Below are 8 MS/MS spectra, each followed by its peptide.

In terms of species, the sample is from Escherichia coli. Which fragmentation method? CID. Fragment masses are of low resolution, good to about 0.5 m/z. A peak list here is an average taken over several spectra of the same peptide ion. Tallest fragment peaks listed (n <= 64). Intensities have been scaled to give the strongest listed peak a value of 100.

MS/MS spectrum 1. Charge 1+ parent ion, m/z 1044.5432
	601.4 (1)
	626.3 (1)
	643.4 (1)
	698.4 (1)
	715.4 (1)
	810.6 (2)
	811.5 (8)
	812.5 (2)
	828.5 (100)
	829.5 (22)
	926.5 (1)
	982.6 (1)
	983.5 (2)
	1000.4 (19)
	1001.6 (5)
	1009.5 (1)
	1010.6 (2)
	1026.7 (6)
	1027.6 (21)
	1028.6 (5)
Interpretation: TDINQALNR
Posterior probability: 99%
Marked peaks:
	601.4 (1) "?"
	626.3 (1) "?"
	643.4 (1) "?"
	698.4 (1) "?"
	715.4 (1) "?"
	810.6 (2) "?"
	811.5 (8) "y7-NH3"
	812.5 (2) "y7-NH3 13C"
	828.5 (100) "y7"
	829.5 (22) "y7 13C"
	926.5 (1) "?"
	982.6 (1) "?"
	983.5 (2) "?"
	1000.4 (19) "?"
	1001.6 (5) "?"
	1009.5 (1) "?"
	1010.6 (2) "?"
	1026.7 (6) "prec-H2O"
	1027.6 (21) "prec-NH3"
	1028.6 (5) "?"

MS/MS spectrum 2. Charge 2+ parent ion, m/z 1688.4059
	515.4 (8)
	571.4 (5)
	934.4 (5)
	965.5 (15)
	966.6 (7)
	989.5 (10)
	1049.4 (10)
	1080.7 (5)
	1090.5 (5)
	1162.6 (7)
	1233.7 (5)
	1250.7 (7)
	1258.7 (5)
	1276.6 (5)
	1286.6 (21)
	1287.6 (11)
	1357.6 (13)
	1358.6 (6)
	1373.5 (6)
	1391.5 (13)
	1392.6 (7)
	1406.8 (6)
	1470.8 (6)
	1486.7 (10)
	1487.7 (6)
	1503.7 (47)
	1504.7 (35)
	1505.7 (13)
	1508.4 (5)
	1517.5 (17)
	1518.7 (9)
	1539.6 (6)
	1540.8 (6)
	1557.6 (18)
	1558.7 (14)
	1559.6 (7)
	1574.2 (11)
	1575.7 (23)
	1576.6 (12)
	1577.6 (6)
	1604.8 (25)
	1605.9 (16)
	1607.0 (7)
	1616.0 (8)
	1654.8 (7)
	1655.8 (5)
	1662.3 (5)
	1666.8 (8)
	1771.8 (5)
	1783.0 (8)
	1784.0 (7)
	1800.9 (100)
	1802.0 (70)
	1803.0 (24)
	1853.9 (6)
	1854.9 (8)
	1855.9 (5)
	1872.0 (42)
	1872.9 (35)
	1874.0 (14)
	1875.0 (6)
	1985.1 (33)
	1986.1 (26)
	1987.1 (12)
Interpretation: TQLPSGSELSLYDIAPVTPGVAVDLSHIPTAVK
Posterior probability: 90%
Marked peaks:
	515.4 (8) "y5"
	571.4 (5) "?"
	934.4 (5) "?"
	965.5 (15) "y9"
	966.6 (7) "y9 13C"
	989.5 (10) "?"
	1049.4 (10) "?"
	1080.7 (5) "y10"
	1090.5 (5) "?"
	1162.6 (7) "y11-NH3"
	1233.7 (5) "y12-NH3"
	1250.7 (7) "y12"
	1258.7 (5) "b12-H2O"
	1276.6 (5) "b12"
	1286.6 (21) "?"
	1287.6 (11) "?"
	1357.6 (13) "?"
	1358.6 (6) "?"
	1373.5 (6) "b13-H2O"
	1391.5 (13) "b13"
	1392.6 (7) "b13 13C"
	1406.8 (6) "y14"
	1470.8 (6) "?"
	1486.7 (10) "b14-H2O"
	1487.7 (6) "?"
	1503.7 (47) "y15"
	1504.7 (35) "?"
	1505.7 (13) "?"
	1508.4 (5) "y30-H2O^2"
	1517.5 (17) "y30^2"
	1518.7 (9) "?"
	1539.6 (6) "?"
	1540.8 (6) "?"
	1557.6 (18) "b15-H2O"
	1558.7 (14) "?"
	1559.6 (7) "?"
	1574.2 (11) "y31^2"
	1575.7 (23) "b15"
	1576.6 (12) "b15 13C"
	1577.6 (6) "?"
	1604.8 (25) "y16"
	1605.9 (16) "y16 13C"
	1607.0 (7) "?"
	1616.0 (8) "?"
	1654.8 (7) "b16-H2O"
	1655.8 (5) "?"
	1662.3 (5) "?"
	1666.8 (8) "?"
	1771.8 (5) "b17"
	1783.0 (8) "y18-H2O"
	1784.0 (7) "?"
	1800.9 (100) "y18"
	1802.0 (70) "y18 13C"
	1803.0 (24) "?"
	1853.9 (6) "y19-H2O"
	1854.9 (8) "b18-H2O"
	1855.9 (5) "?"
	1872.0 (42) "y19"
	1872.9 (35) "?"
	1874.0 (14) "?"
	1875.0 (6) "?"
	1985.1 (33) "y20"
	1986.1 (26) "y20 13C"
	1987.1 (12) "?"

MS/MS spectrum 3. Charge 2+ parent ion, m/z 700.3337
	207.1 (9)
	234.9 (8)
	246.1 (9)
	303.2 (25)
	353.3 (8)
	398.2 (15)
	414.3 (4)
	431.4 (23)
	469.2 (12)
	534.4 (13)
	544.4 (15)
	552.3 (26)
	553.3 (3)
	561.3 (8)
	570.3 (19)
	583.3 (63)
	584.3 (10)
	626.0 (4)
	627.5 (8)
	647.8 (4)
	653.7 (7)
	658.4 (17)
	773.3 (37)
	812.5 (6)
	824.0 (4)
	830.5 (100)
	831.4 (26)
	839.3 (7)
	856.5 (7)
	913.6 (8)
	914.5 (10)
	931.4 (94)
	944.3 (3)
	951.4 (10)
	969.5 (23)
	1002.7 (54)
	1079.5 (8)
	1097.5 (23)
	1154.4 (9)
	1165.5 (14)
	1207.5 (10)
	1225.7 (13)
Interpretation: SFYATGDNLQGAR
Posterior probability: 99%
Marked peaks:
	207.1 (9) "a2"
	234.9 (8) "b2"
	246.1 (9) "y2"
	303.2 (25) "y3"
	353.3 (8) "?"
	398.2 (15) "b3"
	414.3 (4) "y4-NH3"
	431.4 (23) "y4"
	469.2 (12) "b4"
	534.4 (13) "?"
	544.4 (15) "y5"
	552.3 (26) "b5-H2O"
	553.3 (3) "b5-H2O 13C"
	561.3 (8) "?"
	570.3 (19) "b5"
	583.3 (63) "y11^2"
	584.3 (10) "?"
	626.0 (4) "?"
	627.5 (8) "b6"
	647.8 (4) "y12-H2O^2"
	653.7 (7) "?"
	658.4 (17) "y6"
	773.3 (37) "y7"
	812.5 (6) "y8-H2O"
	824.0 (4) "?"
	830.5 (100) "y8"
	831.4 (26) "y8 13C"
	839.3 (7) "b8-NH3"
	856.5 (7) "b8"
	913.6 (8) "y9-H2O"
	914.5 (10) "y9-NH3"
	931.4 (94) "y9"
	944.3 (3) "?"
	951.4 (10) "b9-H2O"
	969.5 (23) "b9"
	1002.7 (54) "y10"
	1079.5 (8) "b10-H2O"
	1097.5 (23) "b10"
	1154.4 (9) "b11"
	1165.5 (14) "y11"
	1207.5 (10) "b12-H2O"
	1225.7 (13) "b12"

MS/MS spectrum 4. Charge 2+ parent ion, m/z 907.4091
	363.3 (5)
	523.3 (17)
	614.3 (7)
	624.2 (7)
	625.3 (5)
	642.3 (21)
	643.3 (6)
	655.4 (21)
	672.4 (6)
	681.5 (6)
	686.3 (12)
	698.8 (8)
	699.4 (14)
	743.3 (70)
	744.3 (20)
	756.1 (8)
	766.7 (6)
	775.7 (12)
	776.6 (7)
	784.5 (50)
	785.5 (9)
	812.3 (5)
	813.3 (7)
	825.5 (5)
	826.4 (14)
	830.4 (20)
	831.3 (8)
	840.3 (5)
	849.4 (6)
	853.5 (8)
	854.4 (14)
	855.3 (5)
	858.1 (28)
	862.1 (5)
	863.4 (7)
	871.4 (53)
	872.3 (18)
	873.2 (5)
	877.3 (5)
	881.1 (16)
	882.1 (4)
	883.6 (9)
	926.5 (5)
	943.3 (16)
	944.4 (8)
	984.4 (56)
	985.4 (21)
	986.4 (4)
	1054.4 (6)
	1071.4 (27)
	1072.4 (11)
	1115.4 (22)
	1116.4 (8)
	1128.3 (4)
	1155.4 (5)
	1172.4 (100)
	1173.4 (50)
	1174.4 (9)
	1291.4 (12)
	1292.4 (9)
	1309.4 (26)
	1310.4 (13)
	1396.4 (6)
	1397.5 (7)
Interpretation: VFGNSHGMLQGYC(+57.02)STR
Posterior probability: 99%
Marked peaks:
	363.3 (5) "y3"
	523.3 (17) "y4"
	614.3 (7) "a6"
	624.2 (7) "b6-H2O"
	625.3 (5) "?"
	642.3 (21) "b6"
	643.3 (6) "b6 13C"
	655.4 (21) "y11^2"
	672.4 (6) "?"
	681.5 (6) "?"
	686.3 (12) "y5"
	698.8 (8) "y12^2"
	699.4 (14) "b7"
	743.3 (70) "y6"
	744.3 (20) "y6 13C"
	756.1 (8) "y13^2"
	766.7 (6) "?"
	775.7 (12) "?"
	776.6 (7) "?"
	784.5 (50) "y14^2"
	785.5 (9) "?"
	812.3 (5) "b8-H2O"
	813.3 (7) "b8-NH3"
	825.5 (5) "?"
	826.4 (14) "?"
	830.4 (20) "b8"
	831.3 (8) "b8 13C"
	840.3 (5) "?"
	849.4 (6) "?"
	853.5 (8) "?"
	854.4 (14) "y7-NH3"
	855.3 (5) "y7-NH3 13C"
	858.1 (28) "y15^2"
	862.1 (5) "?"
	863.4 (7) "?"
	871.4 (53) "y7"
	872.3 (18) "y7 13C"
	873.2 (5) "?"
	877.3 (5) "?"
	881.1 (16) "?"
	882.1 (4) "?"
	883.6 (9) "?"
	926.5 (5) "b9-NH3"
	943.3 (16) "b9"
	944.4 (8) "b9 13C"
	984.4 (56) "y8"
	985.4 (21) "y8 13C"
	986.4 (4) "?"
	1054.4 (6) "b10-NH3"
	1071.4 (27) "b10"
	1072.4 (11) "b10 13C"
	1115.4 (22) "y9"
	1116.4 (8) "y9 13C"
	1128.3 (4) "?"
	1155.4 (5) "y10-NH3"
	1172.4 (100) "y10"
	1173.4 (50) "y10 13C"
	1174.4 (9) "?"
	1291.4 (12) "b12"
	1292.4 (9) "b12 13C"
	1309.4 (26) "y11"
	1310.4 (13) "y11 13C"
	1396.4 (6) "y12"
	1397.5 (7) "y12 13C"

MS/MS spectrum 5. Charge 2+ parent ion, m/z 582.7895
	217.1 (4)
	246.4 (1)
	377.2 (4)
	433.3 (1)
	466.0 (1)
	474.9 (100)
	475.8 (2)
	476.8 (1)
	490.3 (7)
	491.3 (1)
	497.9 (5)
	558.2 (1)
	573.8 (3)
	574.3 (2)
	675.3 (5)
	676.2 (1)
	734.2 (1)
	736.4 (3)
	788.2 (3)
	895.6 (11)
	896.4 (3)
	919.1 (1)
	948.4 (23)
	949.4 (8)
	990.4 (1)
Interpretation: TDPDFVIMAR
Posterior probability: 99%
Marked peaks:
	217.1 (4) "b2"
	246.4 (1) "?"
	377.2 (4) "y3"
	433.3 (1) "?"
	466.0 (1) "?"
	474.9 (100) "y8^2"
	475.8 (2) "?"
	476.8 (1) "?"
	490.3 (7) "y4"
	491.3 (1) "y4 13C"
	497.9 (5) "?"
	558.2 (1) "b5-H2O"
	573.8 (3) "prec-H2O^2"
	574.3 (2) "?"
	675.3 (5) "b6"
	676.2 (1) "b6 13C"
	734.2 (1) "?"
	736.4 (3) "y6"
	788.2 (3) "?"
	895.6 (11) "?"
	896.4 (3) "?"
	919.1 (1) "?"
	948.4 (23) "y8"
	949.4 (8) "y8 13C"
	990.4 (1) "?"

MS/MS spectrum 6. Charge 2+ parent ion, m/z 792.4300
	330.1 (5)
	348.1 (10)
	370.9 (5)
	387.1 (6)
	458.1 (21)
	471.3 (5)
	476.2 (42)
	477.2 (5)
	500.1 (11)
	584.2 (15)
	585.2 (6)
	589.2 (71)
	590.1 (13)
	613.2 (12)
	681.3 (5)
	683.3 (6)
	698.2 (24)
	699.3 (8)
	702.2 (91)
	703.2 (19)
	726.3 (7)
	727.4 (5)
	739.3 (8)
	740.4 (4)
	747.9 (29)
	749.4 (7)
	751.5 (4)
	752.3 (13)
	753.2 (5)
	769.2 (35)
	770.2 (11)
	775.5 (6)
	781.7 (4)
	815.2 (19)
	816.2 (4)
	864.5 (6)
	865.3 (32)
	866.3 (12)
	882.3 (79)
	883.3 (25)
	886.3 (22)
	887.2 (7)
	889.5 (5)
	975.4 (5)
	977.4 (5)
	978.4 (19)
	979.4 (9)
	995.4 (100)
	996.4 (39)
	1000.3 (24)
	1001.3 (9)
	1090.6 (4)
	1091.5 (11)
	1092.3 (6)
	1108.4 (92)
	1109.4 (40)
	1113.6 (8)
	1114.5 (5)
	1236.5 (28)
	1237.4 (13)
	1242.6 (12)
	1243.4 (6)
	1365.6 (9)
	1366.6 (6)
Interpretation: VLEELNALLLQEEA
Posterior probability: 99%
Marked peaks:
	330.1 (5) "y3-H2O"
	348.1 (10) "y3"
	370.9 (5) "?"
	387.1 (6) "?"
	458.1 (21) "y4-H2O"
	471.3 (5) "?"
	476.2 (42) "y4"
	477.2 (5) "y4 13C"
	500.1 (11) "?"
	584.2 (15) "b5"
	585.2 (6) "b5 13C"
	589.2 (71) "y5"
	590.1 (13) "y5 13C"
	613.2 (12) "?"
	681.3 (5) "b6-NH3"
	683.3 (6) "?"
	698.2 (24) "b6"
	699.3 (8) "b6 13C"
	702.2 (91) "y6"
	703.2 (19) "y6 13C"
	726.3 (7) "?"
	727.4 (5) "?"
	739.3 (8) "?"
	740.4 (4) "?"
	747.9 (29) "?"
	749.4 (7) "?"
	751.5 (4) "?"
	752.3 (13) "b7-NH3"
	753.2 (5) "b7-NH3 13C"
	769.2 (35) "b7"
	770.2 (11) "b7 13C"
	775.5 (6) "?"
	781.7 (4) "?"
	815.2 (19) "y7"
	816.2 (4) "y7 13C"
	864.5 (6) "?"
	865.3 (32) "b8-NH3"
	866.3 (12) "b8-NH3 13C"
	882.3 (79) "b8"
	883.3 (25) "b8 13C"
	886.3 (22) "y8"
	887.2 (7) "y8 13C"
	889.5 (5) "?"
	975.4 (5) "?"
	977.4 (5) "b9-H2O"
	978.4 (19) "b9-NH3"
	979.4 (9) "b9-NH3 13C"
	995.4 (100) "b9"
	996.4 (39) "b9 13C"
	1000.3 (24) "y9"
	1001.3 (9) "y9 13C"
	1090.6 (4) "b10-H2O"
	1091.5 (11) "b10-NH3"
	1092.3 (6) "b10-NH3 13C"
	1108.4 (92) "b10"
	1109.4 (40) "b10 13C"
	1113.6 (8) "y10"
	1114.5 (5) "y10 13C"
	1236.5 (28) "b11"
	1237.4 (13) "b11 13C"
	1242.6 (12) "y11"
	1243.4 (6) "y11 13C"
	1365.6 (9) "b12"
	1366.6 (6) "b12 13C"

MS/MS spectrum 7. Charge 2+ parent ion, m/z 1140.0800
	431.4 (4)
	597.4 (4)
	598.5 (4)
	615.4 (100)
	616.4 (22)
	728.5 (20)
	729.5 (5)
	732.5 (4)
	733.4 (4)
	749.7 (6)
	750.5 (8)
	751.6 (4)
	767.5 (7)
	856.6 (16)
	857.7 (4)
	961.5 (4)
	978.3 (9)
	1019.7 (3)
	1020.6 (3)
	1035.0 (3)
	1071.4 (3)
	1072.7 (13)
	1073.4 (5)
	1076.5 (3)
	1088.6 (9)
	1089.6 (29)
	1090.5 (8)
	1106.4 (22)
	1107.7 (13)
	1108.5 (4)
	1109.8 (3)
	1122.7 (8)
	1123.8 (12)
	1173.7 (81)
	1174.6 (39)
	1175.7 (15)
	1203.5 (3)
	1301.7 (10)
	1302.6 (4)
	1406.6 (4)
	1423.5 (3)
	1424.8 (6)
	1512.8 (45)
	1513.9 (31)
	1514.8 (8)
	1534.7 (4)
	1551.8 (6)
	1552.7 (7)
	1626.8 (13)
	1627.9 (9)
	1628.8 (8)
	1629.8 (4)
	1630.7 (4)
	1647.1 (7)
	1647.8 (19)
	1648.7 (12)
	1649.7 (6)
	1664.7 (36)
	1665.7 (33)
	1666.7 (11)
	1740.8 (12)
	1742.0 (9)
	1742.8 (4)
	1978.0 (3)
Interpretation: PINTLNNPNQPGYQIPSQQR
Posterior probability: 99%
Marked peaks:
	431.4 (4) "y3"
	597.4 (4) "y5-H2O"
	598.5 (4) "?"
	615.4 (100) "y5"
	616.4 (22) "y5 13C"
	728.5 (20) "y6"
	729.5 (5) "y6 13C"
	732.5 (4) "?"
	733.4 (4) "?"
	749.7 (6) "?"
	750.5 (8) "b7-NH3"
	751.6 (4) "b7-NH3 13C"
	767.5 (7) "b7"
	856.6 (16) "y7"
	857.7 (4) "y7 13C"
	961.5 (4) "b9-NH3"
	978.3 (9) "y17^2 or b9"
	1019.7 (3) "y8"
	1020.6 (3) "?"
	1035.0 (3) "y18^2"
	1071.4 (3) "?"
	1072.7 (13) "?"
	1073.4 (5) "?"
	1076.5 (3) "y9"
	1088.6 (9) "b10-H2O"
	1089.6 (29) "b10-NH3"
	1090.5 (8) "b10-NH3 13C"
	1106.4 (22) "b10"
	1107.7 (13) "?"
	1108.5 (4) "?"
	1109.8 (3) "?"
	1122.7 (8) "?"
	1123.8 (12) "?"
	1173.7 (81) "y10"
	1174.6 (39) "y10 13C"
	1175.7 (15) "?"
	1203.5 (3) "b11"
	1301.7 (10) "y11"
	1302.6 (4) "y11 13C"
	1406.6 (4) "b13-NH3"
	1423.5 (3) "?"
	1424.8 (6) "?"
	1512.8 (45) "y13"
	1513.9 (31) "y13 13C"
	1514.8 (8) "?"
	1534.7 (4) "b14-NH3"
	1551.8 (6) "b14"
	1552.7 (7) "b14 13C"
	1626.8 (13) "y14"
	1627.9 (9) "y14 13C"
	1628.8 (8) "?"
	1629.8 (4) "?"
	1630.7 (4) "?"
	1647.1 (7) "?"
	1647.8 (19) "b15-NH3"
	1648.7 (12) "b15-NH3 13C"
	1649.7 (6) "?"
	1664.7 (36) "b15"
	1665.7 (33) "b15 13C"
	1666.7 (11) "?"
	1740.8 (12) "y15"
	1742.0 (9) "y15 13C"
	1742.8 (4) "?"
	1978.0 (3) "?"

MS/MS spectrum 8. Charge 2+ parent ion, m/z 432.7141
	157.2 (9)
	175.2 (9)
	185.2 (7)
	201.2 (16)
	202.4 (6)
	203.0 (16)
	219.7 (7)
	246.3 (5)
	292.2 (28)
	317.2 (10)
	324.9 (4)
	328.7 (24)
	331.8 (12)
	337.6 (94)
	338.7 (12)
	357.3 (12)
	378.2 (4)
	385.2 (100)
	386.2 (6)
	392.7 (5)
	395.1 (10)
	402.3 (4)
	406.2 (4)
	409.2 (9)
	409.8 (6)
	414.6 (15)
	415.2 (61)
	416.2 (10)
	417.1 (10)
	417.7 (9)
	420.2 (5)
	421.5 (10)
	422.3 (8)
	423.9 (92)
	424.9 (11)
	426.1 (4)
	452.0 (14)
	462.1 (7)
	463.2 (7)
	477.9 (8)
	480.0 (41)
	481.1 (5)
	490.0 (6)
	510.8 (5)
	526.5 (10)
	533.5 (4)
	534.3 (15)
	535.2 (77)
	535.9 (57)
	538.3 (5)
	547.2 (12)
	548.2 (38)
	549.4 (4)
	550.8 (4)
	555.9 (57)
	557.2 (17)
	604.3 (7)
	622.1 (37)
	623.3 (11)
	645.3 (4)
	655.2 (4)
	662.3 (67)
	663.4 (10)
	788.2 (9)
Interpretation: SDNYPLR
Posterior probability: 90%
Marked peaks:
	157.2 (9) "?"
	175.2 (9) "y1"
	185.2 (7) "?"
	201.2 (16) "?"
	202.4 (6) "?"
	203.0 (16) "b2"
	219.7 (7) "?"
	246.3 (5) "?"
	292.2 (28) "?"
	317.2 (10) "b3"
	324.9 (4) "?"
	328.7 (24) "?"
	331.8 (12) "y5^2"
	337.6 (94) "?"
	338.7 (12) "?"
	357.3 (12) "?"
	378.2 (4) "?"
	385.2 (100) "y3"
	386.2 (6) "y3 13C"
	392.7 (5) "?"
	395.1 (10) "?"
	402.3 (4) "?"
	406.2 (4) "?"
	409.2 (9) "?"
	409.8 (6) "?"
	414.6 (15) "?"
	415.2 (61) "?"
	416.2 (10) "?"
	417.1 (10) "?"
	417.7 (9) "?"
	420.2 (5) "?"
	421.5 (10) "?"
	422.3 (8) "?"
	423.9 (92) "prec-H2O^2"
	424.9 (11) "?"
	426.1 (4) "?"
	452.0 (14) "?"
	462.1 (7) "b4-H2O"
	463.2 (7) "?"
	477.9 (8) "?"
	480.0 (41) "b4"
	481.1 (5) "b4 13C"
	490.0 (6) "?"
	510.8 (5) "?"
	526.5 (10) "?"
	533.5 (4) "?"
	534.3 (15) "?"
	535.2 (77) "?"
	535.9 (57) "?"
	538.3 (5) "?"
	547.2 (12) "?"
	548.2 (38) "y4"
	549.4 (4) "?"
	550.8 (4) "?"
	555.9 (57) "?"
	557.2 (17) "?"
	604.3 (7) "?"
	622.1 (37) "?"
	623.3 (11) "?"
	645.3 (4) "y5-NH3"
	655.2 (4) "?"
	662.3 (67) "y5"
	663.4 (10) "y5 13C"
	788.2 (9) "?"